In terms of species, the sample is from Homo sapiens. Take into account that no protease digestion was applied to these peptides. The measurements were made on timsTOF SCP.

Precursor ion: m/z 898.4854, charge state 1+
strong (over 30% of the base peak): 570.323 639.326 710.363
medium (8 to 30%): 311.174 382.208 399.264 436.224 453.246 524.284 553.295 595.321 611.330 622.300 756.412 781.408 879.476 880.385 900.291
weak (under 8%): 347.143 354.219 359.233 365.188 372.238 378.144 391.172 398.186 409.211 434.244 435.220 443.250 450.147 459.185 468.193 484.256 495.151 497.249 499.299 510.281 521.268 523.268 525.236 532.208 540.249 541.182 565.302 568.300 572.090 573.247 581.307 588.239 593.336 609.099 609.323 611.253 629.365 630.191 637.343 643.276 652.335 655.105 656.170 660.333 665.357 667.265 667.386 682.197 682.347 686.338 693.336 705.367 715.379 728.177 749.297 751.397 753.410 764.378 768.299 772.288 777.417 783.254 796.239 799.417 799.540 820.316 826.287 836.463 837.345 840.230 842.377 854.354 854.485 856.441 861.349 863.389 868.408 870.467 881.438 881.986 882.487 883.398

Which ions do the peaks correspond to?
m/z 359.23: y4
m/z 570.32: y6
m/z 756.41: y7
m/z 540.25: b5
m/z 639.33: b6
m/z 710.36: b7
m/z 781.41: b8
m/z 553.30: y6-NH3
m/z 622.30: b6-NH3
m/z 693.34: b7-NH3
m/z 764.38: b8-NH3
m/z 611.33: a6
m/z 753.41: a8
m/z 881.44: precursor-NH3
m/z 311.17: int. PNV
m/z 382.21: int. PNVA
m/z 398.19: int. WPN
m/z 453.25: int. PNVAA
m/z 497.25: int. WPNV

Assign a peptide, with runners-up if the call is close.
AAWPNVAAV - very strong

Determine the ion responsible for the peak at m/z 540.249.
At m/z 540.249: b5, corresponding to the first 5 residues (AAWPN), charge 1+.

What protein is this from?
Triokinase/FMN cyclase (TKFC, Q3LXA3), residues 334 to 342.